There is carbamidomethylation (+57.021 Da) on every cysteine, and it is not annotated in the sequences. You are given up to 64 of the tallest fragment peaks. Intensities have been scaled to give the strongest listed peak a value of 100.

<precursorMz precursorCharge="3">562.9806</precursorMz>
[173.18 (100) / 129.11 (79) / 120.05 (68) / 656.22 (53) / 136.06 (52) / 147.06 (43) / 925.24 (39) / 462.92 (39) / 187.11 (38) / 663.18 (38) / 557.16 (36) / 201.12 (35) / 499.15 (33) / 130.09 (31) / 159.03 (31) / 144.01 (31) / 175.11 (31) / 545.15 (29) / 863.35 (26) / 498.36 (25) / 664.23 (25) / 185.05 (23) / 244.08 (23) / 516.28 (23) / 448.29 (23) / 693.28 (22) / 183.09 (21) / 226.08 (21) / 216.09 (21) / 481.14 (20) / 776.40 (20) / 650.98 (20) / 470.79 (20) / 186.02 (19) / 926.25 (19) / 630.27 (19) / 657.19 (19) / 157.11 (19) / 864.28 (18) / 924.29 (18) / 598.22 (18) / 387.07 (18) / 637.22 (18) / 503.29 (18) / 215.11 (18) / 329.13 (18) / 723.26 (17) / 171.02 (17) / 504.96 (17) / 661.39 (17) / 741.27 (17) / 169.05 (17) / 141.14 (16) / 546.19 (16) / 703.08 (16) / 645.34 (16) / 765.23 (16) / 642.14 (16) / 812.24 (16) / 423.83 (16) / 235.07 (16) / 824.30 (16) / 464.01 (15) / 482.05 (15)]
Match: KEEVAVPASLSSTQIK (99%)
Modifications: none; Molecular formula: C73H127N19O26; Monoisotopic mass: 1685.9200 Da; Error: +0.0 ppm; Bonds covered: 6 of 15; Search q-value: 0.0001; Protein: Precursor RNA processing 3, isoform A (Prp3, Q9VW52); Location: 54-69; Organism: Drosophila melanogaster; Residues whose order the peaks leave open: K1-E3, V4-V6, P7-A8, S11-I15
Annotation:
m/z 147.06: y1
m/z 663.18: y6
m/z 776.40: y7
m/z 863.35: y8
m/z 516.28: y10++
m/z 650.98: y13++
m/z 387.07: b3
m/z 656.22: b6
m/z 824.30: b8
m/z 657.19: b6 isotope
m/z 864.28: y8 isotope

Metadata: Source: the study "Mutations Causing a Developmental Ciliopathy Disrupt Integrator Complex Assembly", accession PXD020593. The study covers Drosophila melanogaster and Homo sapiens. Sample details: strain: S2. Cleaved with trypsin. Source instrument: Orbitrap Fusion. MS2 resolution: low (0.5 m/z tolerance).